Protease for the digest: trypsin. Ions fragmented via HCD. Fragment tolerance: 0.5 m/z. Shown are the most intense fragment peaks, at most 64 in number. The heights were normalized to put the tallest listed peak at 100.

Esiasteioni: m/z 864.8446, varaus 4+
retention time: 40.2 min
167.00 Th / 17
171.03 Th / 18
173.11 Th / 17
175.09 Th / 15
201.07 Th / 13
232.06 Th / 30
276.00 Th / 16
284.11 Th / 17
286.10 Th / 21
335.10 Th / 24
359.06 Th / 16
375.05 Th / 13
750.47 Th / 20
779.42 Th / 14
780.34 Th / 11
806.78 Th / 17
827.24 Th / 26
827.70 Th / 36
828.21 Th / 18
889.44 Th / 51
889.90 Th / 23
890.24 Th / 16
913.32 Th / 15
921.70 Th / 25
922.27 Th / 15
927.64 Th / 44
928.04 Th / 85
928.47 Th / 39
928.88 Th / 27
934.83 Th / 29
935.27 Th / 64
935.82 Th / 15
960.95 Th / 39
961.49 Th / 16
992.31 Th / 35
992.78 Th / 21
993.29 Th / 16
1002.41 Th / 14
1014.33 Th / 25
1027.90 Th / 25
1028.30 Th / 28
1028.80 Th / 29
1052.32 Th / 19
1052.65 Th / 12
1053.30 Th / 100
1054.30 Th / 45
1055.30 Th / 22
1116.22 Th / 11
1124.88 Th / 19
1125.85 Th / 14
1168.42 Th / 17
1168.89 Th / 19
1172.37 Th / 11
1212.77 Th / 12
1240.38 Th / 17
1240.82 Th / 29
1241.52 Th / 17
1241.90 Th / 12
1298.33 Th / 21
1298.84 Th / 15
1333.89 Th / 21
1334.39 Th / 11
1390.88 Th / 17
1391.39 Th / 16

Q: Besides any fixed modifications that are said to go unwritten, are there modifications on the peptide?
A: Yes, it carries carbamidomethylation on C5, carbamidomethylation on H13, carbamidomethylation on C24, carbamidomethylation on C27 and carbamidomethylation on C29.

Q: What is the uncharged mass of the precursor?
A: With 1.00728 as the proton mass, (m/z − 1.00728) × 4 = 3455.349 Da.

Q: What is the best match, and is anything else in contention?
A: LSTDC(+57.02)VDADGSSH(+57.02)ADGAEWTRDPC(+57.02)TAC(+57.02)EC(+57.02)R (high, 85%); another sequence or form (very low, 15%)

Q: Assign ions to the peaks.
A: y1 at 175.09, y2 at 335.10, y8 at 1053.30, y9 at 1168.42, y15²⁺ at 935.27, y16²⁺ at 992.31, y17²⁺ at 1028.30, y18²⁺ at 1124.88, y18³⁺ at 750.47, y19²⁺ at 1168.89, y21²⁺ at 1240.82, y21³⁺ at 827.70, y22²⁺ at 1298.33, y23²⁺ at 1333.89, y23³⁺ at 889.44, y24²⁺ at 1391.39, y24³⁺ at 928.04, y25³⁺ at 960.95, y26³⁺ at 1014.33, y27³⁺ at 1052.65, b2 at 201.07, b3-H2O at 284.11, a2 at 173.11, y19³⁺ or y6-NH3 at 779.42, b25³⁺ or y24-H2O³⁺ at 921.70, y8 13C at 1054.30